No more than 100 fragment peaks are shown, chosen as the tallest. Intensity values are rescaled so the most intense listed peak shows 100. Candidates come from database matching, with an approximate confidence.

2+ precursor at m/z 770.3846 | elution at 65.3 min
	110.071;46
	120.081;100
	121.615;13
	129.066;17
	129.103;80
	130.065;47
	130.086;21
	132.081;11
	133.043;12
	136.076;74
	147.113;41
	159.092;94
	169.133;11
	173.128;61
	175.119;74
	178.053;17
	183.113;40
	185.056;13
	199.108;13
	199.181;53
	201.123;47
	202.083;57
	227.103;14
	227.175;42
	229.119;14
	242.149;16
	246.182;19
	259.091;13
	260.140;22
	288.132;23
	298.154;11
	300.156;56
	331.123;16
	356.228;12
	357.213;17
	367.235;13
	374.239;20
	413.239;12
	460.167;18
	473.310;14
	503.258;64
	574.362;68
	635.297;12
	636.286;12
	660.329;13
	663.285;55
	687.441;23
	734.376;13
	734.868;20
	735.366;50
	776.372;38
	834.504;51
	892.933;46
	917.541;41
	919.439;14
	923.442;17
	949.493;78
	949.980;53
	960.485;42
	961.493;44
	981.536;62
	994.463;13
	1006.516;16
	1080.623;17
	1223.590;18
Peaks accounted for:
ion	m/z
y1 +K	147.113
y2 +V	246.182
y3 +Q	374.239
y4 +V	473.310
y5 +T	574.362
y6 +L	687.441
y7 +F	834.504
y8 +M[+15.9949]	981.536
y9 +V	1080.623
b2 +SN	202.083
b3 +E	331.123
b4 +E	460.167
y1-H2O	129.103
y1-NH3	130.086
y3-H2O	356.228
y3-NH3	357.213
y8-CH4SO	917.541
b2-NH3	185.056
immonium F	120.081
Top candidate: SNEEVM[+15.9949]FLTVQVK [0.90]
Mods: oxidation on M6
Molecular formula: C67H110N16O23S
Precursor error: -6.7 ppm
Matched intensity: 32%
Cleavages seen: 11 of 12
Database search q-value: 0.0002
Protein: Alpha-2-macroglobulin (A2M, P01023)
Location: 96-108
Observed mass: 1538.755 Da
Stretches of unproven order: S1-N2

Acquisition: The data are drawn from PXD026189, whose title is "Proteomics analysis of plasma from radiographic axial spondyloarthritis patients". The sample comes from Homo sapiens. Conditions of this sample: material: depleted plasma; treatment: adalimumab; clinical group: axial spondyloarthritis, non-responder. Cleavage enzyme: trypsin. These spectra were measured on Q Exactive HF.